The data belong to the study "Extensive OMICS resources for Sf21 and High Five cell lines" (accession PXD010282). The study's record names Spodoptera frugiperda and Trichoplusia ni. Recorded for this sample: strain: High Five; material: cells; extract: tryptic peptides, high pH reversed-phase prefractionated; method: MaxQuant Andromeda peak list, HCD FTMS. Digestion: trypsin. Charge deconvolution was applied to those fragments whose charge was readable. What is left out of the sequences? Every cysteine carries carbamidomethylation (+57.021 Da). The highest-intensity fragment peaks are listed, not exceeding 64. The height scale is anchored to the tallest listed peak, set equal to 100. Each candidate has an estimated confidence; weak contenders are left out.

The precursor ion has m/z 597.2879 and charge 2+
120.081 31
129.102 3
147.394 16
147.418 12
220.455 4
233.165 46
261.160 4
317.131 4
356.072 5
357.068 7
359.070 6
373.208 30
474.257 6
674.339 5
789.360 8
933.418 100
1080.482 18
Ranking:
- LFGSDAETPEK - 0.99
Calculated monoisotopic mass: 1192.5612 Da
Precursor error: +0.1 ppm
Explained intensity: 82%
Bond coverage: 6 of 10
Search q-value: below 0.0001
Precursor neutral mass: 1192.561 Da
Peak annotations:
120.081  immonium F
129.102  y1-H2O+
233.165  a2+
261.160  b2+
373.208  y3+
474.257  y4+
674.339  y6+
789.360  y7+
933.418  y9+
1080.482  y10+